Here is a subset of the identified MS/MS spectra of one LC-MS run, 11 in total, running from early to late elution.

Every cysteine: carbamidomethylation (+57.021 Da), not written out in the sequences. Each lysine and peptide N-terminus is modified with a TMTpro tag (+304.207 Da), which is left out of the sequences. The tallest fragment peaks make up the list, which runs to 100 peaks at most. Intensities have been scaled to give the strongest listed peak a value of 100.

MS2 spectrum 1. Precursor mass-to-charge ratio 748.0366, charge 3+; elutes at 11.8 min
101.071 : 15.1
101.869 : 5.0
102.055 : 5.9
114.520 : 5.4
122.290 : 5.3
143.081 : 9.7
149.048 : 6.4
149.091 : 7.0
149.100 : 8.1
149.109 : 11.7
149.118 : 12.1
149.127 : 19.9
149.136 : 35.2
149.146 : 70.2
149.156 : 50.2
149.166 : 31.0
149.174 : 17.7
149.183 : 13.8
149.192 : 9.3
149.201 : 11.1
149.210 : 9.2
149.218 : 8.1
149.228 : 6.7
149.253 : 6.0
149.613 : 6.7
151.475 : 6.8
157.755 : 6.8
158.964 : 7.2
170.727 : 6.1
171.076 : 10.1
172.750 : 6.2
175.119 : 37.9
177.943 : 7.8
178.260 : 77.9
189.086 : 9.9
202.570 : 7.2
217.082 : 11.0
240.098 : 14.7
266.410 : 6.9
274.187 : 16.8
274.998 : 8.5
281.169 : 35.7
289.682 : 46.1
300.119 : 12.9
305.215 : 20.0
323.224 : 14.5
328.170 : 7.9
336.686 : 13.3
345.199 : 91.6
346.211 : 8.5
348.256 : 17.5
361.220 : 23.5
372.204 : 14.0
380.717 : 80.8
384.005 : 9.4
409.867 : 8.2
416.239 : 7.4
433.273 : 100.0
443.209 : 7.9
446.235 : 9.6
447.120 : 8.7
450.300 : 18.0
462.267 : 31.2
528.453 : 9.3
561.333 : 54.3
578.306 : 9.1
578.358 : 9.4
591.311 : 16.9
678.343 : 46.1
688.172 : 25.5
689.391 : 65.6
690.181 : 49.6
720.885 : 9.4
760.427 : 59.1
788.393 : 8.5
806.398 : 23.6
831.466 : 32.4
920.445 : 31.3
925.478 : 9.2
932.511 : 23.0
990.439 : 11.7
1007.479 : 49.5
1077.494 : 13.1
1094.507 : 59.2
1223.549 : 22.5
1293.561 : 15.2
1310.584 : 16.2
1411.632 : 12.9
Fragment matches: y1 +R 175.119; y2 +V 274.187; y3 +S 361.220; y4 +T 462.267; y5 +E 591.311; y6 +S 678.343; y7 +Q 806.398; y8 +N 920.445; y9 +S 1007.479; y10 +S 1094.507; y11 +E 1223.549; y12 +S 1310.584; y13 +T 1411.632; b1 +Q 433.273; b2 +Q 561.333; b3 +Q 689.391; b4 +A 760.427; b5 +A 831.466; b6 +T 932.511; y7-H2O 788.393; y12-NH3 1293.561; int. AA 143.081; int. TS-H2O 171.076; int. TS 189.086; int. SE 217.082; imm(Q) 101.071; imm(E) 102.055; cleaved tag 305.215
Assignment: QQQAATSESSNQSETSVR
Match probability: 99%
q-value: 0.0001

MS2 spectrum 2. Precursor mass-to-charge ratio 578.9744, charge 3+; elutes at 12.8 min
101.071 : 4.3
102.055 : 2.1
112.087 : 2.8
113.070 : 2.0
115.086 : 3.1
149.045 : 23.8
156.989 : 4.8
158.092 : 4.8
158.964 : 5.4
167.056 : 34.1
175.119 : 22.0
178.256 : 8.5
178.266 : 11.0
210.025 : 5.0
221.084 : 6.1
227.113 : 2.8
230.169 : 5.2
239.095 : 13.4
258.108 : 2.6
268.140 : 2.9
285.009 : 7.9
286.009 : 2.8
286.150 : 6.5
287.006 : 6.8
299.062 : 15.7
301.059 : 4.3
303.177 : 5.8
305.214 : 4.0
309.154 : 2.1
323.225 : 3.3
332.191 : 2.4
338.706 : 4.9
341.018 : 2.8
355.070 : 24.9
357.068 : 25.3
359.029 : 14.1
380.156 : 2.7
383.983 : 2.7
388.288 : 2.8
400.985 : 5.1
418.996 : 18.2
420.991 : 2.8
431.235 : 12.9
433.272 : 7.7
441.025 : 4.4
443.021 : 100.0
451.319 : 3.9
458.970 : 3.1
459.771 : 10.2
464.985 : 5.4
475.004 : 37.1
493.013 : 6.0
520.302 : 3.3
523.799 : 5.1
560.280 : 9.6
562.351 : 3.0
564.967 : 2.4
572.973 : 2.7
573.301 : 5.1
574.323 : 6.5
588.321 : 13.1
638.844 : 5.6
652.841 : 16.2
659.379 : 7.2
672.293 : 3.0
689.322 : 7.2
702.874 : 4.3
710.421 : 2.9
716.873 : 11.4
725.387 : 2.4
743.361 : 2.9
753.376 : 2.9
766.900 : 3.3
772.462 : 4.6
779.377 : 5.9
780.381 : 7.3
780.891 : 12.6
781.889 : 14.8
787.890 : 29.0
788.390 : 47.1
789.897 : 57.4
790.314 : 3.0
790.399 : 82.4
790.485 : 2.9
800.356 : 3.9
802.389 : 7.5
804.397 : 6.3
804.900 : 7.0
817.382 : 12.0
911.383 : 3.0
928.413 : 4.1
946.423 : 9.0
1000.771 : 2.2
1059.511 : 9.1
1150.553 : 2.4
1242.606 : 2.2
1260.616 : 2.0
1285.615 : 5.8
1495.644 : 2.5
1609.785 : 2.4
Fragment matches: y1 +R 175.119; y2 +Q 303.177; y3 +Q 431.235; y4 +E 560.280; y5 +E 689.322; y6 +Q 817.382; y7 +E 946.423; y8 +L 1059.511; b1 +Q 433.272; b2 +S 520.302; b3++ +R 338.706; b5++ +LE 459.771; b6++ +Q 523.799; b7++ +E 588.321; b8++ +E 652.841; b9++ +Q 716.873; b10++ +Q 780.891; y1-NH3 158.092; y2-NH3 286.150; y5-NH3 672.293; y6-NH3 800.356; y7-H2O 928.413; y10-NH3 1285.615; b3-NH3 659.379; b4-NH3 772.462; precursor-H2O+++ 572.973; precursor-NH3+++ 573.301; imm(Q) 101.071; imm(E) 102.055; imm(R-NH3) 112.087; cleaved tag 305.214
Assignment: QSRLEQEEQQR
Match probability: 99%
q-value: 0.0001

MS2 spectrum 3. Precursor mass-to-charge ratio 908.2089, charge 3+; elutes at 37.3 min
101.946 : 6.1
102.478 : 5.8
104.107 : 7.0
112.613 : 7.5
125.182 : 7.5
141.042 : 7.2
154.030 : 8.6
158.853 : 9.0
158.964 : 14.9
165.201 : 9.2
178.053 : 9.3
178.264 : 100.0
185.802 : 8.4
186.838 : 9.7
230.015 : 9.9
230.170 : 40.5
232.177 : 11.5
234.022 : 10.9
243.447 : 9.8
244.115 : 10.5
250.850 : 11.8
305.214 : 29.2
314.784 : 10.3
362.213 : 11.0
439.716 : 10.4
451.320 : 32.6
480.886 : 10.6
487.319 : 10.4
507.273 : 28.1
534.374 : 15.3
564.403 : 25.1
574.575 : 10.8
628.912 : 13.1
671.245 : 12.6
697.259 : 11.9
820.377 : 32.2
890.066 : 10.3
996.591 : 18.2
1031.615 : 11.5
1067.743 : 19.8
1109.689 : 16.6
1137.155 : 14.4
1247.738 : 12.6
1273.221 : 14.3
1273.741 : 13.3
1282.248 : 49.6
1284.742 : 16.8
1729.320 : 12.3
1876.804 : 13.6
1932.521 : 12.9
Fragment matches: y1 +K 451.320; y2 +L 564.403; y4 +AK 1067.743; y4++ 534.374; b2 +SD 507.273; b4 +GK 996.591; b5 +I 1109.689; cleaved tag 305.214
Assignment: SDGKISEQSDAKLK
Match probability: 90%
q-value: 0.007

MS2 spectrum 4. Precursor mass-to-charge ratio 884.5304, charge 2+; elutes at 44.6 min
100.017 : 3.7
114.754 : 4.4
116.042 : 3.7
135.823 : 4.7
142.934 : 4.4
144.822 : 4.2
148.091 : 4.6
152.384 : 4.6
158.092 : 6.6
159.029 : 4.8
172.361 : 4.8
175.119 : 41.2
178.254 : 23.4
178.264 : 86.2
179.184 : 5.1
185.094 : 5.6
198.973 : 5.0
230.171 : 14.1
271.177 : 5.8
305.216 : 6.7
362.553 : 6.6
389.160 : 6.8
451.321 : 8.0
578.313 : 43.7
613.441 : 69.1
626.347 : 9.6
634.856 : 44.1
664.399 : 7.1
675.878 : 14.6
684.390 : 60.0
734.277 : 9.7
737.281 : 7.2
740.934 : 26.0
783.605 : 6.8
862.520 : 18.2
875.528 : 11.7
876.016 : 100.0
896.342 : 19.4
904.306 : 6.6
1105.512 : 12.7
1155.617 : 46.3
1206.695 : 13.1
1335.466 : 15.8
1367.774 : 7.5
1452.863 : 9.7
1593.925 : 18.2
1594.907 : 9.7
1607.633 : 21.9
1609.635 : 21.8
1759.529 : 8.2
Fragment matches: y1 +R 175.119; y5 613.441; y10 1206.695; b7 1155.617; b7++ 578.313; b8++ +L 634.856; b9 +V 1367.774; b9++ 684.390; b10++ +I 740.934; y1-NH3 158.092; y2-NH3 271.177; b8-NH3++ 626.347; b9-NH3++ 675.878; precursor-H2O++ 875.528; precursor-NH3++ 876.016; cleaved tag 305.216
Assignment: TRHNNLDLVIIR
Match probability: 98%
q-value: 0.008

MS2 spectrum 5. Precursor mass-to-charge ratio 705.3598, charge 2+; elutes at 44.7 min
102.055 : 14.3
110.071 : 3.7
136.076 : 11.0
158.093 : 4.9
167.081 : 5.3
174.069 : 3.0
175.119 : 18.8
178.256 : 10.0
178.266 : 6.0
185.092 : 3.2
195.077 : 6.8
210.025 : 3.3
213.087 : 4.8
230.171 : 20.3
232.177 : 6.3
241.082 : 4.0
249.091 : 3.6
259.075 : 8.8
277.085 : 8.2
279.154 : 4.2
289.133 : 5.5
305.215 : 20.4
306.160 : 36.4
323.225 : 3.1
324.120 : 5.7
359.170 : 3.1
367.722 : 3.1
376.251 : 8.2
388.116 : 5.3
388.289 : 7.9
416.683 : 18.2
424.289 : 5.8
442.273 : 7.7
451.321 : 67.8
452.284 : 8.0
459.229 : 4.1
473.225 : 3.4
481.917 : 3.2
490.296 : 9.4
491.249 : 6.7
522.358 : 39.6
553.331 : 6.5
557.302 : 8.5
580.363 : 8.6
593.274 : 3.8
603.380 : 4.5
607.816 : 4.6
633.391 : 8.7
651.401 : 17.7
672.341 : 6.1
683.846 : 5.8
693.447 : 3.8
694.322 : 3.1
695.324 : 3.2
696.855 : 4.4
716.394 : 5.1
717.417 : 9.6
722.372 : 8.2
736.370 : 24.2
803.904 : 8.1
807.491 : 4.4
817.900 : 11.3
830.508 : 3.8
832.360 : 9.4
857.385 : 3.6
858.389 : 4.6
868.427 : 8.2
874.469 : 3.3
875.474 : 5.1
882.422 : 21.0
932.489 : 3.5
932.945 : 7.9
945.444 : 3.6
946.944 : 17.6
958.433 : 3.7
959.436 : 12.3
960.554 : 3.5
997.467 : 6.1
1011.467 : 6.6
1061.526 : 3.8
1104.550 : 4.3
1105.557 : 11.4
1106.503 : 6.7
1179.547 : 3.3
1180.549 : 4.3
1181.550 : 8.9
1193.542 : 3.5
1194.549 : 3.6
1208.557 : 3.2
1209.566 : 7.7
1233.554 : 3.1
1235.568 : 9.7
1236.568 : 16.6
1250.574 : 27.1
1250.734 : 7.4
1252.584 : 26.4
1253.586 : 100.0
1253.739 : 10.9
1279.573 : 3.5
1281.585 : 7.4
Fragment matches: y1 +R 175.119; y2 +M 306.160; y5 +GTE 593.274; y6 +T 694.322; y7 +Y 857.385; y8 +T 958.433; b1 +F 452.284; b2 +T 553.331; b3 +Y 716.394; b5 +TG 874.469; b7 +TE 1104.550; y1-NH3 158.093; y2-NH3 289.133; a1 424.289; imm(E) 102.055; imm(Y) 136.076; cleaved tag 305.215
Assignment: FTYTGTEMR
Match probability: 90%
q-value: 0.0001
Probable co-eluting peptide: ANINIEK, 2+, precursor 705.44. Ions: y1 451.321; b2 490.296; y2 580.363; b3 603.380; y3 693.447; y4 807.491; b5 830.508

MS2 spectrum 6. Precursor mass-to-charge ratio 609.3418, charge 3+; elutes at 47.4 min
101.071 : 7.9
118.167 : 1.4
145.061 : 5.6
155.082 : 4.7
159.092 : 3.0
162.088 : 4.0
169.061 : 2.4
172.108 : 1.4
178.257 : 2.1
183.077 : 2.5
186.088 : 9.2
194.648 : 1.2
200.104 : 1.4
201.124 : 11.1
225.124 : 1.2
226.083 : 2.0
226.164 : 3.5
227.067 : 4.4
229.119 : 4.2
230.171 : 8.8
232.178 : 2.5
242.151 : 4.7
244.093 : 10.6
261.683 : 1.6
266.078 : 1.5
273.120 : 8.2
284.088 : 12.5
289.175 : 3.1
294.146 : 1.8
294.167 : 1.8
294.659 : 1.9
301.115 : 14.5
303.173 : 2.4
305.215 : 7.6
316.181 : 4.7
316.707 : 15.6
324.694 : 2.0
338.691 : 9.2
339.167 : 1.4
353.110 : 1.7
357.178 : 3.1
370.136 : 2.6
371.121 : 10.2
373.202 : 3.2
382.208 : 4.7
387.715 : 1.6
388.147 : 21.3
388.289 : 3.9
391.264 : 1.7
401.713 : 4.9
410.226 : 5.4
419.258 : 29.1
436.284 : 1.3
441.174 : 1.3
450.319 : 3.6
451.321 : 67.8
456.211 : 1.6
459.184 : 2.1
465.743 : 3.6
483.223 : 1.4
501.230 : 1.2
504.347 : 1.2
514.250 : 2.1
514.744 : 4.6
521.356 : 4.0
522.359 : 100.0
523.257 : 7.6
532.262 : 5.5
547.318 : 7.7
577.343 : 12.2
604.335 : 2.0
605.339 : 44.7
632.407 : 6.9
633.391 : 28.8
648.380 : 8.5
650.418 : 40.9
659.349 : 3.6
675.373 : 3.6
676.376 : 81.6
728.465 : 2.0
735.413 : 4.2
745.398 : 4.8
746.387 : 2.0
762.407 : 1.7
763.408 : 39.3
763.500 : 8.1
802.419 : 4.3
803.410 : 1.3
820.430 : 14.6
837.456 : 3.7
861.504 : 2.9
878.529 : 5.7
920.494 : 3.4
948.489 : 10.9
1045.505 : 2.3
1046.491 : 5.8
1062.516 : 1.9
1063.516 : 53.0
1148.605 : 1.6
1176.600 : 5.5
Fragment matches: y1 +K 451.321; y1++ 226.164; y2 +A 522.359; y2++ 261.683; y3 +Q 650.418; y4 +L 763.500; y5 +D 878.529; b1 +N 419.258; b2 +W 605.339; b3 +A 676.376; b4 +S 763.408; b5 +G 820.430; b6 +Q 948.489; b7 +D 1063.516; b8 +L 1176.600; y2-H2O 504.347; y3-H2O 632.407; y3-NH3 633.391; y5-NH3 861.504; b3-NH3 659.349; b4-H2O 745.398; b4-NH3 746.387; b5-H2O 802.419; b5-NH3 803.410; b7-H2O 1045.505; b7-NH3 1046.491; a1 391.264; a2 577.343; a3 648.380; a4 735.413; a6 920.494; a8 1148.605; int. SG 145.061; int. QA-CO 172.108; int. GQ 186.088; int. QA 200.104; int. DL-CO 201.124; int. DL 229.119; int. LQ 242.151; int. QD 244.093; int. SGQ 273.120; int. GQD 301.115; int. QDL 357.178; int. SGQD 388.147; imm(Q) 101.071; imm(W) 159.092; cleaved tag 305.215
Assignment: NWASGQDLQAK
Match probability: 99%
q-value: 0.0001

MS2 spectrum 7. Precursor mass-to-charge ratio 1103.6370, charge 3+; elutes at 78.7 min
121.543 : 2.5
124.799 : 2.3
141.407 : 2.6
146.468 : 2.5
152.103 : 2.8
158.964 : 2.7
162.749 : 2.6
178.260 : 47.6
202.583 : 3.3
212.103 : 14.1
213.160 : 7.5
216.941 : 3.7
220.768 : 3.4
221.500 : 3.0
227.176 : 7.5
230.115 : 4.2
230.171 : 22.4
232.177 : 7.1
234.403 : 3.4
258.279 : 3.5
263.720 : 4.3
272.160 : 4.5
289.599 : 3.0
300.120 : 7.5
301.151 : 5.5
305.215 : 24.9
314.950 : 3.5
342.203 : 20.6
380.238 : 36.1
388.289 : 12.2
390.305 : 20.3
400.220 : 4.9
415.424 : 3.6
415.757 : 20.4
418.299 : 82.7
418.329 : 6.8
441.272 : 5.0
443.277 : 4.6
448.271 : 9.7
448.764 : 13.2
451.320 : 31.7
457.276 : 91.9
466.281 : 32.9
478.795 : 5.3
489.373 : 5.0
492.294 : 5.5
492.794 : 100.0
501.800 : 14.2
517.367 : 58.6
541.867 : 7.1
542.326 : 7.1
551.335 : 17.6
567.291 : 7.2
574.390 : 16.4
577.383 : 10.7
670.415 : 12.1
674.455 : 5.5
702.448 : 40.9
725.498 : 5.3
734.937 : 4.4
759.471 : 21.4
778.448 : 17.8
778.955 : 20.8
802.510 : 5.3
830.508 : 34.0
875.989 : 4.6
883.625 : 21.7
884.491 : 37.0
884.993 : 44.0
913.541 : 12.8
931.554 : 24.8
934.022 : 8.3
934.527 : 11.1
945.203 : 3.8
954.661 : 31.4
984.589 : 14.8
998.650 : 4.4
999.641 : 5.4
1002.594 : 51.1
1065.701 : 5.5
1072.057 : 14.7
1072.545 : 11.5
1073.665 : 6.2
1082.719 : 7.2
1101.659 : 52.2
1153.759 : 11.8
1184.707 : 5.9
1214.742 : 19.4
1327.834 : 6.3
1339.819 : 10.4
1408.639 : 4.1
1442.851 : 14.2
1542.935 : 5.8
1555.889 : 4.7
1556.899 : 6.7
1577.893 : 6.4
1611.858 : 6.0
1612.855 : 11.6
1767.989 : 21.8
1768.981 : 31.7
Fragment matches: y1 +K 451.320; y2 +K 883.625; y3 +A 954.661; y4 +Q 1082.719; y4++ 541.867; y5 +A 1153.759; y5++ 577.383; y7 +GE 1339.819; y7++ 670.415; y8++ +E 734.937; y9 +S 1555.889; y9++ 778.448; y11 +PD 1767.989; y11++ 884.491; y12++ +V 934.022; b1 +L 418.299; b2 +V 517.367; b3 +G 574.390; b4 +Q 702.448; b5 +G 759.471; b6 +A 830.508; b7 +T 931.554; b8 +A 1002.594; b9 +V 1101.659; b10 +L 1214.742; b11 +L 1327.834; b12 +D 1442.851; y4-NH3 1065.701; b7-H2O 913.541; b8-H2O 984.589; a1 390.305; a2 489.373; a4 674.455; a6 802.510; a9 1073.665; int. GAT-H2O 212.103; int. VL 213.160; int. LL 227.176; int. GAT 230.115; int. TAV 272.160; int. PDS 300.120; int. GATA 301.151; int. LLD 342.203; int. VLLD 441.272; cleaved tag 305.215; y9++ M+1 778.955; y11++ M+1 884.993; y12++ M+1 934.527; y9 M+1 1556.899; y11 M+1 1768.981
Assignment: LVGQGATAVLLDVPDSEGEAQAKK
Match probability: 99%
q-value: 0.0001

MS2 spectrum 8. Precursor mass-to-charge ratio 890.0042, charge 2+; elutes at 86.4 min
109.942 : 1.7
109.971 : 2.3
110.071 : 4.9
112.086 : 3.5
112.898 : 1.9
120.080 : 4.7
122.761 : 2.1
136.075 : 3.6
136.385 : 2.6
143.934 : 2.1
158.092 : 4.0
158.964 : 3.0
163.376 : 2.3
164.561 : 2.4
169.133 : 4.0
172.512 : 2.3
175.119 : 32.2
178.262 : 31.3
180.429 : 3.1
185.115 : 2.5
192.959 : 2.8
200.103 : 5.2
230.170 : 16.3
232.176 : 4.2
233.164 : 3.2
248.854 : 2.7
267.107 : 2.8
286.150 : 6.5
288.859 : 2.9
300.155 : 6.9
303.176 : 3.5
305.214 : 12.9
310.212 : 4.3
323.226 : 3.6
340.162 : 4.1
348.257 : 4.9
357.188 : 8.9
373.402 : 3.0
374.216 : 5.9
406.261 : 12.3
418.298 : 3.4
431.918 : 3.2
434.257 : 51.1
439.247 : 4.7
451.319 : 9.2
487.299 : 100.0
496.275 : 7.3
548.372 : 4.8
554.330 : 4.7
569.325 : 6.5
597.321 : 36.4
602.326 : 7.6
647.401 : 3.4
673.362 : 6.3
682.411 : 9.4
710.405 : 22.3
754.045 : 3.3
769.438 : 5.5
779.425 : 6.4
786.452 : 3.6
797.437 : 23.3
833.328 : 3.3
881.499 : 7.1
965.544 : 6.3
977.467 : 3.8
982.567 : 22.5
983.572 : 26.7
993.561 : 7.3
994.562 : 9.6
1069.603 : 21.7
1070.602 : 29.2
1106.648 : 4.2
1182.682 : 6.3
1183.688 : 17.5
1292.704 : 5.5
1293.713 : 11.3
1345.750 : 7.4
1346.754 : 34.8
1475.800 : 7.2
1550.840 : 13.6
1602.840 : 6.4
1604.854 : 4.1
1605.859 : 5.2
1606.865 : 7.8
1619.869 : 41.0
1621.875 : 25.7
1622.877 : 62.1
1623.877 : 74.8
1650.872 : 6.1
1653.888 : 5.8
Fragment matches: y1 +R 175.119; y2 +Q 303.176; y3 +A 374.216; y4 +L 487.299; y5 +D 602.326; y6 +A 673.362; y7 +L 786.452; y9 +PV 982.567; y10 +S 1069.603; y11 +L 1182.682; y12 +Y 1345.750; b1 +E 434.257; b2 +Y 597.321; b3 +L 710.405; b4 +S 797.437; b6 +PV 993.561; b7 +L 1106.648; b9 +AD 1292.704; y1-NH3 158.092; y2-NH3 286.150; y3-NH3 357.188; y9-NH3 965.544; b4-H2O 779.425; a1 406.261; a2 569.325; a3 682.411; a4 769.438; precursor-NH3++ 881.499; int. AQ 200.103; int. LAD 300.155; int. PVL 310.212; int. PVLAD 496.275; imm(R-NH3) 112.086; imm(Y) 136.075; cleaved tag 305.214; y9 M+1 983.572
Assignment: EYLSPVLADLAQR
Match probability: 99%
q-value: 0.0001

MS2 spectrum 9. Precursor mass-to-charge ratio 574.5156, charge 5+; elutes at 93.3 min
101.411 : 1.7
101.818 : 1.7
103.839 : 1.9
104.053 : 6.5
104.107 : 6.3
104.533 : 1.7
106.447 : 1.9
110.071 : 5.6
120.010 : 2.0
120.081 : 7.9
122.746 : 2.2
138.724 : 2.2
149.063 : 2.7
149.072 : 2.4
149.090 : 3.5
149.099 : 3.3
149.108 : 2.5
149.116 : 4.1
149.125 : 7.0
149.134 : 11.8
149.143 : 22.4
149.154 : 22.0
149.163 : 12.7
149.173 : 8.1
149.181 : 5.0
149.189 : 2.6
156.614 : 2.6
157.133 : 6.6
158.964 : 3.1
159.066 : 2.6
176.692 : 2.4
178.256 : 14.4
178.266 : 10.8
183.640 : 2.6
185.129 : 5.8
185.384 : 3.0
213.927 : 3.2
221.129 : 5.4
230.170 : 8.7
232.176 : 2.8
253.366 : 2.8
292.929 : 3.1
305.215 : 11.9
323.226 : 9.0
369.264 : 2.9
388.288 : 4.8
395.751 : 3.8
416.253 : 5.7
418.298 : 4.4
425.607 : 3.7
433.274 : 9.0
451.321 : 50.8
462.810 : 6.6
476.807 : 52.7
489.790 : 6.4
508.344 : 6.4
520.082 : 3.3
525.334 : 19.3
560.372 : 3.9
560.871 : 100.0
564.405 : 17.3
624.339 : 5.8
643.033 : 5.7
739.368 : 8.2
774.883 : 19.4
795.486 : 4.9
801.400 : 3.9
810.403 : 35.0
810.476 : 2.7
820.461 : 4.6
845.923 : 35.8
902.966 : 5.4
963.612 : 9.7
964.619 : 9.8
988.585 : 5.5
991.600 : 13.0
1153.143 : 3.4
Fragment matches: y1 +K 451.321; y2 +L 564.405; y4 +DM 810.476; b9++ 624.339; b11++ +DD 739.368; b12++ +A 774.883; b13++ +A 810.403; b14++ +A 845.923; b13-H2O++ 801.400; a2 525.334; imm(M) 104.053; imm(H) 110.071; imm(F) 120.081; cleaved tag 305.215
Assignment: TFSLANTHADDAAAIAIADMLK
Match probability: 90%
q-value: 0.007

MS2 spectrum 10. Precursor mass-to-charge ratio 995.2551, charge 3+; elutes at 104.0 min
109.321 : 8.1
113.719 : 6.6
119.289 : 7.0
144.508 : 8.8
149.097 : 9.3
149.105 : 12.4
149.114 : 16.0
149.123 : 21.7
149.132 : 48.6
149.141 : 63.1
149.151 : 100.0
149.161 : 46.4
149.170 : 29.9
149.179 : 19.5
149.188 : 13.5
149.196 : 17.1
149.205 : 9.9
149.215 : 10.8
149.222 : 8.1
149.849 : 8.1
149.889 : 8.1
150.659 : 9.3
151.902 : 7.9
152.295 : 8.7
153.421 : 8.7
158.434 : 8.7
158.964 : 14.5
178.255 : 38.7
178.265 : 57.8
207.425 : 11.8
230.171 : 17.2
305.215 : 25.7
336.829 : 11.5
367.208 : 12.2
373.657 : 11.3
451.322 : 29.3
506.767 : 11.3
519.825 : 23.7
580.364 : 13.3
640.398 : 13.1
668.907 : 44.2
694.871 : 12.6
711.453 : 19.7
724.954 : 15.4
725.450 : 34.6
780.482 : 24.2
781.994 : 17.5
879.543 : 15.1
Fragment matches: y1 +K 451.322; y2 +E 580.364; y4 +SL 780.482; y5 +V 879.543; b4++ 519.825; b6++ +LQ 640.398; b7++ +G 668.907; b8++ +L 725.450; b9++ +I 781.994; cleaved tag 305.215
Assignment: AKTELQGLIGQLDEVSLEK
Match probability: 99%
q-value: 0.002

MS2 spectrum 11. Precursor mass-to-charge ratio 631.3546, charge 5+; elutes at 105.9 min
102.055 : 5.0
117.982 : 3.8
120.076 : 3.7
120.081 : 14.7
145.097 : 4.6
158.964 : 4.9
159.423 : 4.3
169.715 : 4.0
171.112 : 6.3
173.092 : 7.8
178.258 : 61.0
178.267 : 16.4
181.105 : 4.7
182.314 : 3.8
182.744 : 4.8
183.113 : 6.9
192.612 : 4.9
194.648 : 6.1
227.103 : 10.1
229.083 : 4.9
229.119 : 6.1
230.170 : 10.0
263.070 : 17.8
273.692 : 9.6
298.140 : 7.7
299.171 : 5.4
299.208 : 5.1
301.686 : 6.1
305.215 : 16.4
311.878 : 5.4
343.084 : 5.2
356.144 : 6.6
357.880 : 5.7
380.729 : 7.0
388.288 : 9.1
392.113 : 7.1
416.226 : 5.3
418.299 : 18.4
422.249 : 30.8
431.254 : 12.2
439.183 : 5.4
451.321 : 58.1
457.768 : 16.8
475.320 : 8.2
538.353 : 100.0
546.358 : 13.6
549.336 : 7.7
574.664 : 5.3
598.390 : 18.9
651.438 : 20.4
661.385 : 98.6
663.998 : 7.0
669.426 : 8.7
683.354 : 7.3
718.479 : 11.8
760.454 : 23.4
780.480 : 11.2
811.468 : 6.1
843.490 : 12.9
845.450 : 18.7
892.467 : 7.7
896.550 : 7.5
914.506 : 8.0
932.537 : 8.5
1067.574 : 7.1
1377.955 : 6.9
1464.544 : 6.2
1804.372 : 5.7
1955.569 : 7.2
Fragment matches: y1 +K 451.321; y2 +S 538.353; y3 +I 651.438; y4 +E 780.480; b1 +L 418.299; b2 +G 475.320; b3 +A 546.358; b4 +D 661.385; b5 +V 760.454; b7 +TA 932.537; b16++ 914.506; b6-H2O 843.490; int. TA-CO 145.097; int. AV 171.112; int. TA 173.092; int. VE 229.119; int. DM(+15.99) 263.070; int. DM(+15.99)E 392.113; imm(E) 102.055; imm(F) 120.081; cleaved tag 305.215
Assignment: LGADVTAVEFLGHVGGIGIDM(+15.99)EISK
Match probability: 90%
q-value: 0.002

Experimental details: This sample is of Mus musculus origin. Conditions of this sample: material: heart. Digestion enzyme: trypsin. Instrument = Orbitrap Fusion Lumos; fragmentation = HCD.